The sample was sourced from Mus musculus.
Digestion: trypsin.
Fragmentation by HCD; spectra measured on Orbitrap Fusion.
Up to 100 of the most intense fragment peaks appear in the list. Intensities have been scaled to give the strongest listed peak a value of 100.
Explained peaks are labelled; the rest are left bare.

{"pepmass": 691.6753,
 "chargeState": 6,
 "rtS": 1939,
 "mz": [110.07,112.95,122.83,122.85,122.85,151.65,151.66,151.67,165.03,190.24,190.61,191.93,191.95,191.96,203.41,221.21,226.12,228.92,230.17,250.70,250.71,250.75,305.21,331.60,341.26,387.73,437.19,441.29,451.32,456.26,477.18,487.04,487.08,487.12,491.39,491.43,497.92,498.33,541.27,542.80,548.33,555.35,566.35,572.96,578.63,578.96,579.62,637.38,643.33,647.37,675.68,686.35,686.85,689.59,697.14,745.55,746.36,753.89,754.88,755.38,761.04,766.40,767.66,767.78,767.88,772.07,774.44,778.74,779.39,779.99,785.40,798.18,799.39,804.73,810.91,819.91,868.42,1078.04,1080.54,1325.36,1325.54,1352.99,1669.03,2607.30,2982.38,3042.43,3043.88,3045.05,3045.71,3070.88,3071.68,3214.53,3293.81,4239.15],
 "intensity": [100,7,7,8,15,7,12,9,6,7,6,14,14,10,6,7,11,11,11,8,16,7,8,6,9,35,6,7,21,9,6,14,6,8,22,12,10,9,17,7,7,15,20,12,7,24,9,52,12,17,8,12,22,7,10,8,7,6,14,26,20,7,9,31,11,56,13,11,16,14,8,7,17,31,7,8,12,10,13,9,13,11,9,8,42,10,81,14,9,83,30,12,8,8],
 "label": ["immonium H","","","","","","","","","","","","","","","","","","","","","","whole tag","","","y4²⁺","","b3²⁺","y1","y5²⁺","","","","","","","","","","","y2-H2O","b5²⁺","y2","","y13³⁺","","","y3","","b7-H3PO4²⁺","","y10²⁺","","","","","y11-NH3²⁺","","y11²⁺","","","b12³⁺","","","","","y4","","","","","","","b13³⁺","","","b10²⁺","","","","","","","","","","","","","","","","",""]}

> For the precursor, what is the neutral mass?
From (m/z − 1.00728) × 6 we get 4144.008 Da.

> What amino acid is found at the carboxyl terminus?
Lysine [K].

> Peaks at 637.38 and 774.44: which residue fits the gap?
The spacing comes out at 137.06. That corresponds to histidine (H), residue mass 137.06.

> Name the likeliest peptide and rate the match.
#1 [+304.2071]-K[+304.2071]GSLDS[+79.9663]DNDDEK[+304.2071]DPQHSSNATHHADK[+304.2071]	very high

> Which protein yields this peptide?
Anion exchange protein (Slc4a4, E9Q8N8), residues 1024 to 1049.